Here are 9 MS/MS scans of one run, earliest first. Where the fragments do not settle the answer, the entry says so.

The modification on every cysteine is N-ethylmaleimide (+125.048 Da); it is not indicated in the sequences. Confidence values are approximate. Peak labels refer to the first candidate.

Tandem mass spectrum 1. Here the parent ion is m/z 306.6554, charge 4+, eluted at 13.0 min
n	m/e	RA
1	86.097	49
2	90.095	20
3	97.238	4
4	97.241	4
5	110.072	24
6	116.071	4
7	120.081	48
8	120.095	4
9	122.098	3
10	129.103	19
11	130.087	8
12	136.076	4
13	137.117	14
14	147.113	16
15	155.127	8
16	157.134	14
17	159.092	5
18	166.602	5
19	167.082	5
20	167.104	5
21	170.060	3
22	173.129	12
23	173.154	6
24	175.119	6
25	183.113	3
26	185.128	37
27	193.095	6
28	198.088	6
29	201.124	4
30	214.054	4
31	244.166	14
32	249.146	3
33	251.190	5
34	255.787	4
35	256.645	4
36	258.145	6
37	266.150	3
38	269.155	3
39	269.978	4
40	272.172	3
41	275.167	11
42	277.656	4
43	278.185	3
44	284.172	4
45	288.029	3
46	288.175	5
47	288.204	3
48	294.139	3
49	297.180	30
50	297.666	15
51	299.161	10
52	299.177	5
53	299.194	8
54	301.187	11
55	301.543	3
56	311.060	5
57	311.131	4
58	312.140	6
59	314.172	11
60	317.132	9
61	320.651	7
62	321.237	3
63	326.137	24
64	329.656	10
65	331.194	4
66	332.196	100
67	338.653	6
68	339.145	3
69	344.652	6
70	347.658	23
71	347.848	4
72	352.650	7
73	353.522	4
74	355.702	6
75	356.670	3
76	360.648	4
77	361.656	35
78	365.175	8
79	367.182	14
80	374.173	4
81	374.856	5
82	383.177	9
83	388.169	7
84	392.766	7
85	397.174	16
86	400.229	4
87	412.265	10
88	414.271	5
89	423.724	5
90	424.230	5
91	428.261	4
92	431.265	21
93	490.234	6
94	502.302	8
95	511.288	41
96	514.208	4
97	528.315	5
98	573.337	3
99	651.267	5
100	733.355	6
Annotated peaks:
y1 +R[Label:13C(6)15N(4)]: 185.13
y2 +F: 332.20
y2^2: 166.60
y3 +V: 431.27
y4 +A: 502.30
y5 +A: 573.34
y6^2 +H: 355.70
y7^2 +H: 424.23
y9^3 +M[Oxidation]Q: 374.86
b4: 514.21
b5 +H: 651.27
b5^2: 326.14
b6^2 +A: 361.66
b7^2 +A: 397.17
b5-H2O^2: 317.13
b6-H2O^2: 352.65
b7-H2O^2: 388.17
immonium H: 110.07
immonium F: 120.08
Best candidate: TM[Oxidation]QHHAAVFR[Label:13C(6)15N(4)]
Probability: 0.99

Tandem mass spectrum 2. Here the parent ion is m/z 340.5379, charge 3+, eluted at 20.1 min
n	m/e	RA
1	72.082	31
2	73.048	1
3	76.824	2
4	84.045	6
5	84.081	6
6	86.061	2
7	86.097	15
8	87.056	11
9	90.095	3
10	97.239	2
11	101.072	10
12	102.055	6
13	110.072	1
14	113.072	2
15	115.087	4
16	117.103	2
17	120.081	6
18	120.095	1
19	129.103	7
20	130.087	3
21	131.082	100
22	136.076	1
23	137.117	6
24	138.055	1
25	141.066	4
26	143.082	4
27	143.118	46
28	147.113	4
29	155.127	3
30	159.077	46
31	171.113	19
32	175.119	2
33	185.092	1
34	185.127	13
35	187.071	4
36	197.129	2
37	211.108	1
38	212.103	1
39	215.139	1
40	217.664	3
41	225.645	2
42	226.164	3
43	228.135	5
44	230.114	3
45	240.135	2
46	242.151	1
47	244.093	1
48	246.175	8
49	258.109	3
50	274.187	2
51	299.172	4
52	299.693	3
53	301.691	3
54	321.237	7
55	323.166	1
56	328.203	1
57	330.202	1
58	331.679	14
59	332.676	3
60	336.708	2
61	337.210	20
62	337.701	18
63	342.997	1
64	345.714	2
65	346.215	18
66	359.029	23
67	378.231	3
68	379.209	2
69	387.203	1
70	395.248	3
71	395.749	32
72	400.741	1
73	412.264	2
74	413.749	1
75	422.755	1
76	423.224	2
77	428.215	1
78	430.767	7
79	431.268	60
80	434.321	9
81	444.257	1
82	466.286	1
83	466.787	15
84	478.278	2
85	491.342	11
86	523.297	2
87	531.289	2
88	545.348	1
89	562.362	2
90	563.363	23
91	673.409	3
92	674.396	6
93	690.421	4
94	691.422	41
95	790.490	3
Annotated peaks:
y1 +R[Label:13C(6)15N(4)]: 185.13
y2 +K[Label:13C(6)15N(2)]: 321.24
y3 +L: 434.32
y3^2: 217.66
y4 +E: 563.36
y5 +Q: 691.42
y5^2: 346.22
y6 +V: 790.49
y6^2: 395.75
y7^2 +A: 431.27
y8^2 +A: 466.79
b2 +SA: 159.08
b3 +A: 230.11
y4-H2O: 545.35
y5-H2O: 673.41
y5-NH3: 674.40
y5-H2O^2: 337.21
y5-NH3^2: 337.70
y7-NH3^2: 422.76
b2-H2O: 141.07
b3-H2O: 212.10
a2: 131.08
AA-CO internal: 115.09
AA internal: 143.08
AV-CO internal: 143.12
AV internal: 171.11
VQ internal: 228.14
AAV internal: 242.15
QE internal: 258.11
AVQ internal: 299.17
AVQE internal: 428.22
immonium V: 72.08
immonium E-H2O: 84.05
immonium L/I: 86.10
immonium Q: 101.07
immonium E: 102.06
Best candidate: SAAVQELK[Label:13C(6)15N(2)]R[Label:13C(6)15N(4)]
Probability: 0.99

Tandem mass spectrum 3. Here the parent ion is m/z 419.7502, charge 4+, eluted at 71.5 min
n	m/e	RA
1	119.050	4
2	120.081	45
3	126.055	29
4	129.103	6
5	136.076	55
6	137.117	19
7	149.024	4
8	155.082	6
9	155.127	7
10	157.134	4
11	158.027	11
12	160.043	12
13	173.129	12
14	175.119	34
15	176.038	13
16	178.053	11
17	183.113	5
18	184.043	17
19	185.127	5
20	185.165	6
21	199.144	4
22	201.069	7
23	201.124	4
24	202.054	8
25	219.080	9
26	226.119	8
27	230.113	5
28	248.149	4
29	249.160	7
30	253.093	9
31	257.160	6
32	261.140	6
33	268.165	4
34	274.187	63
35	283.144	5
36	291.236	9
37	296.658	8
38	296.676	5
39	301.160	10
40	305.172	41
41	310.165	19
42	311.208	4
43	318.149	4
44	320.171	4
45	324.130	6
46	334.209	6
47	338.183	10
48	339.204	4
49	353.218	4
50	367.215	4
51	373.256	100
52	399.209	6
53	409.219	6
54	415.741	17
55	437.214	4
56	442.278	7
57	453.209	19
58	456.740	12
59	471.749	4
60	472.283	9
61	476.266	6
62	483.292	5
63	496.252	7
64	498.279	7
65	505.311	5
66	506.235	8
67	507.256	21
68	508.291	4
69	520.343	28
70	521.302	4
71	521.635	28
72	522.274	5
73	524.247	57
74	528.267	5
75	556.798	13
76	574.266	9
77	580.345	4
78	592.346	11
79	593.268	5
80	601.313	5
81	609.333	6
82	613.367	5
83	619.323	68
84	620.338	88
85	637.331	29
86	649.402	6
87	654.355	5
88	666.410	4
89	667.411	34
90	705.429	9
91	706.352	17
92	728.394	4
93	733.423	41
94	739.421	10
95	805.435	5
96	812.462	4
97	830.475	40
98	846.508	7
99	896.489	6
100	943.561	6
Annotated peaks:
y1 +K[Label:13C(6)15N(2)]: 155.13
y2 +K[Label:13C(6)15N(2)]: 291.24
y4 +TQ: 520.34
y5 +F: 667.41
y5^2: 334.21
y6 +Y: 830.48
y6^2: 415.74
y7 +I: 943.56
y7^2: 472.28
y12^3: 483.29
y13^3 +D: 521.64
b6: 620.34
b7 +I: 733.42
b7^2: 367.22
b8 +I: 846.51
y1-H2O: 137.12
y5-H2O: 649.40
y6-H2O: 812.46
a2: 201.12
a6: 592.35
a7: 705.43
PAG internal: 226.12
PAGI internal: 339.20
immonium F: 120.08
immonium Y: 136.08
Best candidate: IDR[Label:13C(6)15N(4)]PAGIIYFTQK[Label:13C(6)15N(2)]K[Label:13C(6)15N(2)]
Probability: 0.99

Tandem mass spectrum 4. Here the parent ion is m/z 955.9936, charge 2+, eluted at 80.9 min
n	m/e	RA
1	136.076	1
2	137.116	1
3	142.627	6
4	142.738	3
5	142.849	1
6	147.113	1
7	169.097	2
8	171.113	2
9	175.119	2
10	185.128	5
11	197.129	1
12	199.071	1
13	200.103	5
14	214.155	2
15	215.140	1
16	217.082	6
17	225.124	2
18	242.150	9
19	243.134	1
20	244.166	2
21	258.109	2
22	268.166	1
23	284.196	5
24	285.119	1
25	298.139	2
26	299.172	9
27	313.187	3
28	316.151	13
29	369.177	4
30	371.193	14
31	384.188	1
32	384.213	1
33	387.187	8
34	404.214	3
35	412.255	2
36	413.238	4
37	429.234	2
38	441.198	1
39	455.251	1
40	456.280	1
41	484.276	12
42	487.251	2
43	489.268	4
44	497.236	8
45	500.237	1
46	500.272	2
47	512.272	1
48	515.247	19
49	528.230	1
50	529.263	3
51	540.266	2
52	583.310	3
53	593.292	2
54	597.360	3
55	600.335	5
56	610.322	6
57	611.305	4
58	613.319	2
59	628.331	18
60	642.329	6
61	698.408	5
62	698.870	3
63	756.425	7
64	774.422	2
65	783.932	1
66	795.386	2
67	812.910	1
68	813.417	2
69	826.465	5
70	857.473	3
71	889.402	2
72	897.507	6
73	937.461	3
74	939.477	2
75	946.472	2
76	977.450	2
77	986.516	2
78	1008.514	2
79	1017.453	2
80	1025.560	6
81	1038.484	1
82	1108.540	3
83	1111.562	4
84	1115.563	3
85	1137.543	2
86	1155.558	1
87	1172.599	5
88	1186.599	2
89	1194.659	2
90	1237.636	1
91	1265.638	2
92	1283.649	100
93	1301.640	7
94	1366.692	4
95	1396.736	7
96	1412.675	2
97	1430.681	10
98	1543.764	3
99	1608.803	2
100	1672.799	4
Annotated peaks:
y1 +K: 147.11
y5: 489.27
y8 +PAV: 756.43
y9 +T: 857.47
y10 +E: 986.52
y11 +E: 1115.56
y12 +A: 1186.60
y13 +P: 1283.65
y13^2: 642.33
y14 +I: 1396.74
y14^2: 698.87
b2 +SE: 217.08
b3 +V: 316.15
b4 +A: 387.19
b5 +Q: 515.25
b6 +I: 628.33
b11: 1155.56
y13-H2O: 1265.64
b2-H2O: 199.07
b3-H2O: 298.14
b4-H2O: 369.18
b5-H2O: 497.24
b6-H2O: 610.32
b6-NH3: 611.31
b11-H2O: 1137.54
a5: 487.25
a6: 600.34
PA internal: 169.10
VA internal: 171.11
AQ internal: 200.10
QI-CO internal: 214.16
QI internal: 242.15
PAV internal: 268.17
VAQ internal: 299.17
AQI internal: 313.19
VAQI internal: 412.26
PAEET internal: 528.23
Best candidate: SEVAQIPAEETPAVAAAEK
Probability: 0.99

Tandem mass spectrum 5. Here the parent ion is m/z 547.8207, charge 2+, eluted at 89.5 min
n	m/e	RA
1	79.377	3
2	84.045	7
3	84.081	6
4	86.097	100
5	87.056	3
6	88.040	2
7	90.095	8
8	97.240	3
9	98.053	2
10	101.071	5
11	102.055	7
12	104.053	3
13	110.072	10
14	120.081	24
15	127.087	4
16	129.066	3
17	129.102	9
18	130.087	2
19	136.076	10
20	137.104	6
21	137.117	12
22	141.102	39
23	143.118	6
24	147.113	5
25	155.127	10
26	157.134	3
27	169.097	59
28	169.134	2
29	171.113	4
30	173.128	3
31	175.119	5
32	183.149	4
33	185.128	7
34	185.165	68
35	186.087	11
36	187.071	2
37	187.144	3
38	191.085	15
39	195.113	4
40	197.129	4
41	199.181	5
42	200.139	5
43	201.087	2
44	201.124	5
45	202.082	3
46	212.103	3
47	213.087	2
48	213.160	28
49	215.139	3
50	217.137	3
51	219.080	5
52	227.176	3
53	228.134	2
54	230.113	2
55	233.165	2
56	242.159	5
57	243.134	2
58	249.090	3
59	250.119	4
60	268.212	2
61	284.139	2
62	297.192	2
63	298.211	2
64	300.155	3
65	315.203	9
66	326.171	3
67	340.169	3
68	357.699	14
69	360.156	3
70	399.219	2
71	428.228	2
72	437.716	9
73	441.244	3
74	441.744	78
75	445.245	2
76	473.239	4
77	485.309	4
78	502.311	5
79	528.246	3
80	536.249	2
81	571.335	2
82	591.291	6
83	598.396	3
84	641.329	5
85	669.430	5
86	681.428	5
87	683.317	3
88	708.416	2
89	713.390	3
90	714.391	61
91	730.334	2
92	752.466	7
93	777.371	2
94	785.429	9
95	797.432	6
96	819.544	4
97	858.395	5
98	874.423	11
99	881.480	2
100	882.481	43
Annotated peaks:
y1 +K[Label:13C(6)15N(2)]: 155.13
y2 +S: 242.16
y4 +FI: 502.31
y6 +PD: 714.39
y6^2: 357.70
y7 +A: 785.43
y8 +P: 882.48
y8^2: 441.74
b2 +VL: 213.16
y1-H2O: 137.12
a2: 185.17
PA-CO internal: 141.10
PA internal: 169.10
IS-CO internal: 173.13
IS internal: 201.12
PD internal: 213.09
PDF internal: 360.16
PDFI internal: 473.24
PAPDF internal: 528.25
PAPDFI internal: 641.33
immonium L/I: 86.10
immonium D: 88.04
immonium F: 120.08
Best candidate: VLPAPDFISK[Label:13C(6)15N(2)]
Probability: 0.99

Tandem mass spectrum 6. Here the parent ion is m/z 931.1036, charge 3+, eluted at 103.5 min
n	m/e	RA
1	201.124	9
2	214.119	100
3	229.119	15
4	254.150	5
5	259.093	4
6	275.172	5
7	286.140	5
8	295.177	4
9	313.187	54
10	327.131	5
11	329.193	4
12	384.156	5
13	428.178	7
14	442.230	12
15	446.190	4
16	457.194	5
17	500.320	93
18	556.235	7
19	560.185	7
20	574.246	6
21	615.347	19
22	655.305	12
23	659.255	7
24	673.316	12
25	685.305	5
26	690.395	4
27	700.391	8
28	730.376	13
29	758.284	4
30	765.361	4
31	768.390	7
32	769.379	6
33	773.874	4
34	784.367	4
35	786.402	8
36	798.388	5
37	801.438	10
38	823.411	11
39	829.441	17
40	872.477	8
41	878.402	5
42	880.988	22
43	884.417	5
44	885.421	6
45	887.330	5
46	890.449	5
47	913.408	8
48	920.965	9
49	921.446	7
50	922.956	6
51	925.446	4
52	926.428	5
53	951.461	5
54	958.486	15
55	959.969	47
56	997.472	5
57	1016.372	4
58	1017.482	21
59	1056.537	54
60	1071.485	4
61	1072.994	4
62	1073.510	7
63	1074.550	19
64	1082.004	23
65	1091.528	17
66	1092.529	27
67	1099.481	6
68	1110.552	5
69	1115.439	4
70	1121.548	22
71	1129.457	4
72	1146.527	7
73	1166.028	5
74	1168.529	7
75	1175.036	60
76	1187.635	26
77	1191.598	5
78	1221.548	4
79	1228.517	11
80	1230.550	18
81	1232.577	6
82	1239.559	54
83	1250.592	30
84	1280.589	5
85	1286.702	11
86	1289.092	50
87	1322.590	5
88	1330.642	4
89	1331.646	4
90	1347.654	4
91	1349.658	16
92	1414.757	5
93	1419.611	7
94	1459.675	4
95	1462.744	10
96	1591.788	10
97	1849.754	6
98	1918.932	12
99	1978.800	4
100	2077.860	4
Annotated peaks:
y2 +QK: 275.17
y4 +PK: 500.32
y5 +D: 615.35
y6 +D: 730.38
y7 +V: 829.44
y8 +E: 958.49
y9 +Y: 1121.55
y10 +E: 1250.59
y11 +V: 1349.66
y12 +L: 1462.74
y13 +E: 1591.79
y16 +PTE: 1918.93
y16^2: 959.97
y17^2 +D: 1017.48
y18^2 +E: 1082.00
y19^2 +E: 1146.53
y20^2 +G: 1175.04
y21^2 +E: 1239.56
y22^2 +V: 1289.09
b2 +NV: 214.12
b3 +V: 313.19
b4 +E: 442.23
b23^2: 1322.59
y10-H2O: 1232.58
y11-H2O: 1331.65
y16-NH3^2: 951.46
y18-H2O^2: 1072.99
y20-H2O^2: 1166.03
y21-H2O^2: 1230.55
y22-NH3^2: 1280.59
b3-H2O: 295.18
VE-CO internal: 201.12
VE internal: 229.12
EE internal: 259.09
VEG internal: 286.14
PTEE internal: 457.19
Best candidate: NVVEGEEDPTEELVEYEVDDPKQK with an M+1 precursor
Probability: 0.99

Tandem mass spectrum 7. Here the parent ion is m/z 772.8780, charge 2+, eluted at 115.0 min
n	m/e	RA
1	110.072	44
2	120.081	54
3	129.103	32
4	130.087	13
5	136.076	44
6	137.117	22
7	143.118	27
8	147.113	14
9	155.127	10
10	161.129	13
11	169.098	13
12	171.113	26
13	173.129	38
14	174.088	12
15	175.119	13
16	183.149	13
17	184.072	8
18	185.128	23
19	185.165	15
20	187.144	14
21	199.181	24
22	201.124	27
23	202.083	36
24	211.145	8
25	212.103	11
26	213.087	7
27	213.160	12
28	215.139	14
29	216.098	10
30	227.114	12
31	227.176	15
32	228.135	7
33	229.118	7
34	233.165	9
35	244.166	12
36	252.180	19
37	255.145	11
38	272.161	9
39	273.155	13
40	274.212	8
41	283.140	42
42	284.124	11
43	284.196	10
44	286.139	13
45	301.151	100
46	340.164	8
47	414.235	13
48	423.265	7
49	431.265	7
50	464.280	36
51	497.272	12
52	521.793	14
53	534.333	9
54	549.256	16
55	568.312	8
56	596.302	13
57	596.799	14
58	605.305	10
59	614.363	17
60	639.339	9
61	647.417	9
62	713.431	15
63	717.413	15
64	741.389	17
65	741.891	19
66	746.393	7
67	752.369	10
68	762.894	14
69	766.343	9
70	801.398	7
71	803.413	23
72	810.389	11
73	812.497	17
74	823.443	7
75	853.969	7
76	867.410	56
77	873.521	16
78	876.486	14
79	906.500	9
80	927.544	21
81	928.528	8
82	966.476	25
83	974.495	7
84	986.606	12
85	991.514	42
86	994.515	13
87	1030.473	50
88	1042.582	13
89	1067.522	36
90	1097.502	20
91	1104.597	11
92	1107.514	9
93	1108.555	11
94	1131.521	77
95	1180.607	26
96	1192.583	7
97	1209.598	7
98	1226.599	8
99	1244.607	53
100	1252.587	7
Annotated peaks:
y1 +R[Label:13C(6)15N(4)]: 185.13
y2 +V: 284.20
y3 +F: 431.27
y6 +TM[Oxidation]M: 810.39
y7 +G: 867.41
y8 +Y: 1030.47
y9 +T: 1131.52
y10 +L: 1244.61
b2 +NS: 202.08
b3 +V: 301.15
b4 +L: 414.24
y6-CH4SO: 746.39
y7-CH4SO: 803.41
y8-CH4SO: 966.48
y9-CH4SO: 1067.52
y10-CH4SO: 1180.61
y10-H2O: 1226.60
b2-H2O: 184.07
b3-H2O: 283.14
b3-NH3: 284.12
b5-H2O: 497.27
a2: 174.09
a3: 273.16
immonium F: 120.08
immonium Y: 136.08
Best candidate: NSVLTYGTM[Oxidation]MFVR[Label:13C(6)15N(4)]
Probability: 0.50
Could also be: NSVLTYGTMM[Oxidation]FVR[Label:13C(6)15N(4)] (confidence 0.50)
These differ only in where the modification sits.

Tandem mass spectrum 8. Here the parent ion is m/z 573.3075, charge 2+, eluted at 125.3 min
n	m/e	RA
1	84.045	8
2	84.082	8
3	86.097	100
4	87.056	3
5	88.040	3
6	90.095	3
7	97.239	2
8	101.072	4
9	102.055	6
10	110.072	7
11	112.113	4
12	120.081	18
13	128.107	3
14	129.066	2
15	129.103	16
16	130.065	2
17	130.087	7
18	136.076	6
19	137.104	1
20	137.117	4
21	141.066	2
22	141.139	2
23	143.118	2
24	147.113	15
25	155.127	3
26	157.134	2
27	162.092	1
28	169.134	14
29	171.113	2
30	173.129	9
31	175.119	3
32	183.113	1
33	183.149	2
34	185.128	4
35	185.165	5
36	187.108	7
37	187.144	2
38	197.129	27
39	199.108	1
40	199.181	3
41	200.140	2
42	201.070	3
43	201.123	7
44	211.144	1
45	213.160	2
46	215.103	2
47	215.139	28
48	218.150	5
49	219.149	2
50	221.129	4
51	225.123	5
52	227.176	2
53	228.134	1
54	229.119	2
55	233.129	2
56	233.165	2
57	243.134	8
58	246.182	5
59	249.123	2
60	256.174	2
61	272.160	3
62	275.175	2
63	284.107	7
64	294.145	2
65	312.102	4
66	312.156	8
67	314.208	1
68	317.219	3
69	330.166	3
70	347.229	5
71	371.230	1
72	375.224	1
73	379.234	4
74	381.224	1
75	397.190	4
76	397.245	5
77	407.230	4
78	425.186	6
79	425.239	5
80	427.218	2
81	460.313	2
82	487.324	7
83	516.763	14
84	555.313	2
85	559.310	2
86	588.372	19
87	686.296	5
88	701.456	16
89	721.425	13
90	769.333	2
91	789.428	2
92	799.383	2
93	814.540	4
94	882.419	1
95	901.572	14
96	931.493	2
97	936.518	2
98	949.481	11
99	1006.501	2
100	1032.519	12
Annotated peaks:
y1 +K: 147.11
y2 +V: 246.18
y3 +T: 347.23
y4 +L: 460.31
y6 +FN: 721.43
y7 +C: 949.48
y8 +G: 1006.50
b2 +[Delta:H(2)C(2)]-LG: 197.13
b3 +C: 425.19
b5 +FN: 686.30
b6 +L: 799.38
y1-H2O: 129.10
y1-NH3: 130.09
b7-H2O: 882.42
a1: 112.11
a2: 169.13
a3: 397.19
LTV internal: 314.21
immonium K-NH3: 84.08
immonium L/I: 86.10
immonium N: 87.06
immonium F: 120.08
Best candidate: [Delta:H(2)C(2)]-LGCFNLTVK
Probability: 0.60

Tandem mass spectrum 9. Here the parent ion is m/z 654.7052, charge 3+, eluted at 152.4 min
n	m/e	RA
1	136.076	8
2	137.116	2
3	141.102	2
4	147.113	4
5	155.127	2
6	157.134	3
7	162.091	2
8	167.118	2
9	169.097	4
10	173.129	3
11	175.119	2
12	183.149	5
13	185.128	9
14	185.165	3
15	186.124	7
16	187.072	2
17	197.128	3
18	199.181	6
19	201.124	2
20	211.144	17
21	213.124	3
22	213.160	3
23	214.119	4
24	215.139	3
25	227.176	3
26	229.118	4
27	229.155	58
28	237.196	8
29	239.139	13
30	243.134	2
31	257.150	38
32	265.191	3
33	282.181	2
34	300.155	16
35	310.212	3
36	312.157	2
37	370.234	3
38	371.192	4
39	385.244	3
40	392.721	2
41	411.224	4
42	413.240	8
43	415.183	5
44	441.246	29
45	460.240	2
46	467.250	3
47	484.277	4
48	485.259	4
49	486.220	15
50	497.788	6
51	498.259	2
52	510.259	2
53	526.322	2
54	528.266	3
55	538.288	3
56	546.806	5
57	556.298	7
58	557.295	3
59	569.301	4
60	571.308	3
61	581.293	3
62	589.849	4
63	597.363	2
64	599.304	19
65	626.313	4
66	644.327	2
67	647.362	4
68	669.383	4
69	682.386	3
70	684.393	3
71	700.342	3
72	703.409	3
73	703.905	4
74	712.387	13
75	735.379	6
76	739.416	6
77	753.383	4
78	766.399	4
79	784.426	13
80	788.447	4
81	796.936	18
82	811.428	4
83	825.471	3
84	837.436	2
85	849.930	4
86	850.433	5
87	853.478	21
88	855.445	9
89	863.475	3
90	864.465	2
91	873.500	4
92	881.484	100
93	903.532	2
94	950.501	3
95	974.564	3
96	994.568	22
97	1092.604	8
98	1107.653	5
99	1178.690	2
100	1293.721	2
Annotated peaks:
y1 +K: 147.11
y4 +PTD: 460.24
y7 +PAR: 784.43
y7^2: 392.72
y8 +P: 881.48
y8^2: 441.25
y9 +L: 994.57
y9^2: 497.79
y10 +I: 1107.65
y11^2 +A: 589.85
y12 +D: 1293.72
y12^2: 647.36
y13^2 +L: 703.91
y14^2 +A: 739.42
y15^2 +D: 796.94
y16^2 +I: 853.48
b2 +[Acetyl]-TL: 257.15
b3 +I: 370.23
b4 +D: 485.26
b5 +A: 556.30
b6 +L: 669.38
b8 +DA: 855.45
y8-H2O: 863.48
y8-NH3: 864.47
b2-H2O: 239.14
b4-H2O: 467.25
b5-H2O: 538.29
b7-H2O: 766.40
b8-H2O: 837.44
a2: 229.16
PA-CO internal: 141.10
AL-CO internal: 157.13
PA internal: 169.10
LP-CO internal: 183.15
AL internal: 185.13
DA internal: 187.07
LI-CO internal: 199.18
ID-CO internal: 201.12
LP internal: 211.14
LI internal: 227.18
ID internal: 229.12
IDA internal: 300.16
ALDA internal: 371.19
LIDA internal: 413.24
DALD internal: 415.18
Best candidate: [Acetyl]-TLIDALDAILPPARPTDK
Probability: 0.85

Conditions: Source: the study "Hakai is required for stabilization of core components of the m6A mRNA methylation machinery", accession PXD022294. The material is from Drosophila melanogaster. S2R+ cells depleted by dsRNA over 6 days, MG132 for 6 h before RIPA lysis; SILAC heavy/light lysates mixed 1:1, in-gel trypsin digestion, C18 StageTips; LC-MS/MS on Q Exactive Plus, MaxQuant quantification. Sample details: strain: S2R+; material: cells; silac mix: Hakai knockdown (heavy) vs lacZ control knockdown (light), forward. The proteins had been digested by trypsin. MS/MS on Q Exactive Plus, fragmentation by HCD.